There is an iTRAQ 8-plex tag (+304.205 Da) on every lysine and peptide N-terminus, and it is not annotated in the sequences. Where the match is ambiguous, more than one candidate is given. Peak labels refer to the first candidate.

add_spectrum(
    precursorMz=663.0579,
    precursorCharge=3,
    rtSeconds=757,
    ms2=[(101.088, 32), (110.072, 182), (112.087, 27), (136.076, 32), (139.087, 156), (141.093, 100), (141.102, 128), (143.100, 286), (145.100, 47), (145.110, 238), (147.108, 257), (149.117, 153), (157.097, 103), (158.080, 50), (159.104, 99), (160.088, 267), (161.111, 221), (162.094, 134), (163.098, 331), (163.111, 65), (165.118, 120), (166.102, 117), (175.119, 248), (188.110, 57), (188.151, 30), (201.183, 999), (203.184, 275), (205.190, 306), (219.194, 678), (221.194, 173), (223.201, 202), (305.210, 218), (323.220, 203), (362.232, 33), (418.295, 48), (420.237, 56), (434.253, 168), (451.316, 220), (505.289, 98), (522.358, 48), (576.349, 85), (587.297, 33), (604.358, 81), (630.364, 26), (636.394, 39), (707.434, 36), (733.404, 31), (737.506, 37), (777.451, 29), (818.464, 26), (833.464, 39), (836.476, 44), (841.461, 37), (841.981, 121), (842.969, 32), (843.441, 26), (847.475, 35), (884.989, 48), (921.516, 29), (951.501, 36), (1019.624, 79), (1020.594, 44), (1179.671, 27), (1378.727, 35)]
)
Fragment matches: y1 451.316, y2 522.358, y3 636.394, y4 707.434, y5 836.476, y6 951.501, y9 2+ 777.451, b1 434.253, b2 505.289, b3 604.358, b5 2+ 576.349, b8 2+ 733.404, y5-H2O 818.464, b4-NH3 1019.624, whole tag 305.210
Match: EAVKDEANAK
Certainty: 90%
Monoisotopic mass: 1986.1514 Da; Precursor mass error: +0.2 ppm; Intensity explained: 15%; Cleavages seen: 9 of 9; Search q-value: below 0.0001; Neutral mass: 1986.152 Da

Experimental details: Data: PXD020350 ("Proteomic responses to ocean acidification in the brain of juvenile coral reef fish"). The sample analysed here came from Acanthochromis polyacanthus. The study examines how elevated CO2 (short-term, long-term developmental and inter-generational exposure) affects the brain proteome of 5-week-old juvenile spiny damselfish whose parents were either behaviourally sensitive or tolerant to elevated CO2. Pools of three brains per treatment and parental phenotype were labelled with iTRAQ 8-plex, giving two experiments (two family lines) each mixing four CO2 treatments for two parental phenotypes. Conditions of this sample: material: whole brain; time: juvenile, 5 weeks old; extract: protein, tryptic peptides, SCX fractionated; mixed channels: control and elevated CO2 (short-term, long-term, inter-generational) for sensitive and tolerant parental phenotypes. Proteolysis: trypsin. Instrument used: Q Exactive HF.